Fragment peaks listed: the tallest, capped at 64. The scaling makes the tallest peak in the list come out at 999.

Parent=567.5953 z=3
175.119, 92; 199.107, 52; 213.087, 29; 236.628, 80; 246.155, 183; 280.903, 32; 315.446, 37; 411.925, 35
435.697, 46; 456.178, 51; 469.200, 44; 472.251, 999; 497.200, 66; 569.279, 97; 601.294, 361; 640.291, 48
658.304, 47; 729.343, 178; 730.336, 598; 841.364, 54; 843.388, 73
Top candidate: TPKDESANQEEPEAR, 99%
Formula: C68H109N21O30
Explained intensity: 86%
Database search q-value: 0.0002
Stretches of unproven order: T1-P2, K3-S6, P12-E13
Assigned peaks: 472.251 is y4, 730.336 is y6, 601.294 is y5, 246.155 is y2, 729.343 is b7, 175.119 is y1, 236.628 is y4(2+), 843.388 is b8, 841.364 is y7-NH3, 199.107 is b2, 640.291 is b6-H2O, 658.304 is b6

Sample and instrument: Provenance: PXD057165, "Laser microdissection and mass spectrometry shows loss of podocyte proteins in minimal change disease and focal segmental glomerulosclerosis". The sample derives from Homo sapiens. Enzymatic digestion was performed using trypsin. The spectra were recorded on Q Exactive.